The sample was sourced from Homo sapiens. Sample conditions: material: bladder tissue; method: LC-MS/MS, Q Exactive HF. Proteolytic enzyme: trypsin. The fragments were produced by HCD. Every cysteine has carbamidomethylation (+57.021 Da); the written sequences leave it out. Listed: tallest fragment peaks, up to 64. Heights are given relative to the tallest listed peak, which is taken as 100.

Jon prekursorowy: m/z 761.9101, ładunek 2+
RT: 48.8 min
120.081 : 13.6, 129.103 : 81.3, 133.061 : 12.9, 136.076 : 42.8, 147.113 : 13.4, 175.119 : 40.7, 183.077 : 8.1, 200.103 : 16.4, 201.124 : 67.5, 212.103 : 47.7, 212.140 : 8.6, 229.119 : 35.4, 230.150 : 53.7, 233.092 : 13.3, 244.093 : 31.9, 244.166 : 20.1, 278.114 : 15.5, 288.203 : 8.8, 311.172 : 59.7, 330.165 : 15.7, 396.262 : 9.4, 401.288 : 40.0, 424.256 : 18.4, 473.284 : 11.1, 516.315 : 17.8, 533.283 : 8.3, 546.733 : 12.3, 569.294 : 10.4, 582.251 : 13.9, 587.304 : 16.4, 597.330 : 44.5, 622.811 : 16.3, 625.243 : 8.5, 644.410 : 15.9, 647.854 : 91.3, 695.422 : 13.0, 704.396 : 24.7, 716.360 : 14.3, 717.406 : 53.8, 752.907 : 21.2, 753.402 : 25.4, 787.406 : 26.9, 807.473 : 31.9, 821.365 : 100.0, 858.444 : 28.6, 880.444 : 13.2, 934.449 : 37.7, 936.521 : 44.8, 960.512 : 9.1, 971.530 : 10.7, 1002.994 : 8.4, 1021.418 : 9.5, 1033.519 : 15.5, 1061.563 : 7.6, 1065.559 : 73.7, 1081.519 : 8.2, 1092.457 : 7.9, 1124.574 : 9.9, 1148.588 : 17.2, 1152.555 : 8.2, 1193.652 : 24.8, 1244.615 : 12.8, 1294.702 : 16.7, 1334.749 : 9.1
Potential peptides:
  DITKEEYKDILR - 0.90
Chemical formula: C67H111N17O23
Theoretical neutral mass: 1521.8039 Da
Matched intensity: 48%
Observed mass: 1521.806 Da
Ions assigned:
136.076  imm. Y
175.119  y1
201.124  a2
212.140  internal-TK-H2O
229.119  b2
230.150  internal-TK
288.203  y2
330.165  b3
401.288  y3
516.315  y4
533.283  y8++
569.294  b5-H2O
587.304  b5
597.330  y9++
644.410  y5
647.854  y10++
704.396  y11++
752.907  precursor-H2O++
753.402  precursor-NH3++
807.473  y6
936.521  y7
1065.559  y8
1193.652  y9
1294.702  y10